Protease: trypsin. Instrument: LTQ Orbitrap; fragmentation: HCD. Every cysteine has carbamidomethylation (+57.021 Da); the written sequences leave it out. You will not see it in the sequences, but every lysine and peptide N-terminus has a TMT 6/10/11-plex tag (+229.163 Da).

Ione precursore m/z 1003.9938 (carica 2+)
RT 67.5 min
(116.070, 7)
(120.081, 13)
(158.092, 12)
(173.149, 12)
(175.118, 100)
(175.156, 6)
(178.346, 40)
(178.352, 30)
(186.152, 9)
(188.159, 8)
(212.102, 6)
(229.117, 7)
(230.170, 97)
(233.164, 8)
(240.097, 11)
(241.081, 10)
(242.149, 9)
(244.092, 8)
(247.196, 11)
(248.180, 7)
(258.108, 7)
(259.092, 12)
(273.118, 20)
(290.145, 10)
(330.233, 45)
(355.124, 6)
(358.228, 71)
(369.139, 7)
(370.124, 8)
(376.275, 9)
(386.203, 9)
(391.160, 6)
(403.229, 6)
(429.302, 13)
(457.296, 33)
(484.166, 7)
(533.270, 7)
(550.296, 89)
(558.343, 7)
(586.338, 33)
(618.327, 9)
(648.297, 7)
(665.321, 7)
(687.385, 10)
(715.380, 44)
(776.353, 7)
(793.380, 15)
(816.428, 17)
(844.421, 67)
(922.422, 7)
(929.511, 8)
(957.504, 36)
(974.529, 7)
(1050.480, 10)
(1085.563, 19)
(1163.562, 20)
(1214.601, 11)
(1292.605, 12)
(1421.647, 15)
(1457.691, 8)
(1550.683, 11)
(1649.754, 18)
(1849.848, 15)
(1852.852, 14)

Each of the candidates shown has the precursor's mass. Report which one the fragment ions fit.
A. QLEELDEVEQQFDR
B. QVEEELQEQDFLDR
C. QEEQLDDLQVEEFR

B

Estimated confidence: very high, 99%
Assigned peaks: Imm-F 120.081; y(1)-NH3 158.092; y(1) 175.118; internal VE 229.117; tag ion 230.170; internal QE-H2O 240.097; internal EE-H2O 241.081; internal LQ 242.149; internal QD 244.092; internal QE 258.108; internal EE 259.092; y(2)-NH3 273.118; y(2) 290.145; a(1) 330.233; b(1) 358.228; y(3)-NH3 386.203; internal QDF 391.160; y(3) 403.229; a(2) 429.302; b(2) 457.296; y(4)-NH3 533.270; y(4) 550.296; a(3) 558.343; b(3) 586.338; y(5)-NH3 648.297; y(5) 665.321; a(4) 687.385; b(4) 715.380; y(6)-NH3 776.353; y(6) 793.380; a(5) 816.428; b(5) 844.421; y(7) 922.422; a(6) 929.511; b(6) 957.504; y(8) 1050.480; b(7) 1085.563; y(9) 1163.562; b(8) 1214.601; y(10) 1292.605; y(11) 1421.647; b(10) 1457.691; y(12) 1550.683; y(13) 1649.754